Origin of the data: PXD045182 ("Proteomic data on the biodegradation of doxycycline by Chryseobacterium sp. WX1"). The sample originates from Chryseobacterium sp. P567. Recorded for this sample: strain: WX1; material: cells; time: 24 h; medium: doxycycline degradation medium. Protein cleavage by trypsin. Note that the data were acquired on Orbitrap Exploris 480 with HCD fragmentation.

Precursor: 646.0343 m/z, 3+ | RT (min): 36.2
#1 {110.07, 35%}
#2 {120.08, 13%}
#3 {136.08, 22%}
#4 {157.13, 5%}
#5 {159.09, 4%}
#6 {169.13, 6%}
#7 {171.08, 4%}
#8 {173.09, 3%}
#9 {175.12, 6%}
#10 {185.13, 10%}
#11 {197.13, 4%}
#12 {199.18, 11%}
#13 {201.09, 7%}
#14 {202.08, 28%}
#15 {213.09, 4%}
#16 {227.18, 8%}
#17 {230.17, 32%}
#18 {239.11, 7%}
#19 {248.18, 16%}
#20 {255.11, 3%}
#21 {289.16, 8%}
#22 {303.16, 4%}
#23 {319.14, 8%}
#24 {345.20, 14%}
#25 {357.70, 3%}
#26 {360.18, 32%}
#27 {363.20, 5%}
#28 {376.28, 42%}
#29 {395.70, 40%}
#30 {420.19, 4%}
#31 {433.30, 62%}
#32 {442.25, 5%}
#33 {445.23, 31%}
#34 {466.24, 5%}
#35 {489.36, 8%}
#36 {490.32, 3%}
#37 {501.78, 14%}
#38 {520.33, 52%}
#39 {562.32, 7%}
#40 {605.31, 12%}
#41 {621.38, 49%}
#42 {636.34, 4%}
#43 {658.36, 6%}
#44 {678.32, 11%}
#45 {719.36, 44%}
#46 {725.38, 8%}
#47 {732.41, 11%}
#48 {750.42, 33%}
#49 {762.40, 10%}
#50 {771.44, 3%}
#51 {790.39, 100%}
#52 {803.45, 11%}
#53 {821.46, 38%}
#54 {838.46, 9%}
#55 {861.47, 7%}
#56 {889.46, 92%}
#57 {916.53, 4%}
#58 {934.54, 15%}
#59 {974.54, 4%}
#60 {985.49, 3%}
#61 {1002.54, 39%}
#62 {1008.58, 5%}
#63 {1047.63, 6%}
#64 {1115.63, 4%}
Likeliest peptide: [TMT6plex]-DPYNAVIIAETSGK[TMT6plex], probable
Mods: a TMT 6/10/11-plex tag on the N-terminus and a TMT 6/10/11-plex tag on K14 | Molecular formula: C81[13C]8H144N18[15N]2O27 | Monoisotopic mass: 1935.0719 Da | Mass error: +4.7 ppm | Share of listed intensity explained: 69% | Backbone bonds with an ion: 13 of 13 | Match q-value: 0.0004 | Measured neutral mass: 1935.081 Da | Peptide ends: one end was not made by the enzyme | Residues the ladder does not order: none
Peak labels:
#1 {110.07, 35%} "?"
#2 {120.08, 13%} "?"
#3 {136.08, 22%} "imm Y"
#4 {157.13, 5%} "IA-CO internal"
#5 {159.09, 4%} "?"
#6 {169.13, 6%} "?"
#7 {171.08, 4%} "?"
#8 {173.09, 3%} "AE-CO internal"
#9 {175.12, 6%} "?"
#10 {185.13, 10%} "IA internal"
#11 {197.13, 4%} "?"
#12 {199.18, 11%} "II-CO internal"
#13 {201.09, 7%} "AE internal"
#14 {202.08, 28%} "?"
#15 {213.09, 4%} "?"
#16 {227.18, 8%} "II internal"
#17 {230.17, 32%} "tag ion"
#18 {239.11, 7%} "?"
#19 {248.18, 16%} "?"
#20 {255.11, 3%} "?"
#21 {289.16, 8%} "?"
#22 {303.16, 4%} "?"
#23 {319.14, 8%} "?"
#24 {345.20, 14%} "b1+"
#25 {357.70, 3%} "?"
#26 {360.18, 32%} "?"
#27 {363.20, 5%} "?"
#28 {376.28, 42%} "y1+"
#29 {395.70, 40%} "?"
#30 {420.19, 4%} "?"
#31 {433.30, 62%} "y2+"
#32 {442.25, 5%} "b2+"
#33 {445.23, 31%} "?"
#34 {466.24, 5%} "?"
#35 {489.36, 8%} "?"
#36 {490.32, 3%} "?"
#37 {501.78, 14%} "?"
#38 {520.33, 52%} "y3+"
#39 {562.32, 7%} "?"
#40 {605.31, 12%} "b3+"
#41 {621.38, 49%} "y4+"
#42 {636.34, 4%} "?"
#43 {658.36, 6%} "PYNAVI internal"
#44 {678.32, 11%} "?"
#45 {719.36, 44%} "b4+"
#46 {725.38, 8%} "?"
#47 {732.41, 11%} "y5-H2O+"
#48 {750.42, 33%} "y5+"
#49 {762.40, 10%} "a5+"
#50 {771.44, 3%} "?"
#51 {790.39, 100%} "b5+"
#52 {803.45, 11%} "y6-H2O+"
#53 {821.46, 38%} "y6+"
#54 {838.46, 9%} "?"
#55 {861.47, 7%} "a6+"
#56 {889.46, 92%} "b6+"
#57 {916.53, 4%} "y7-H2O+"
#58 {934.54, 15%} "y7+"
#59 {974.54, 4%} "a7+"
#60 {985.49, 3%} "?"
#61 {1002.54, 39%} "b7+"
#62 {1008.58, 5%} "?"
#63 {1047.63, 6%} "y8+"
#64 {1115.63, 4%} "b8+"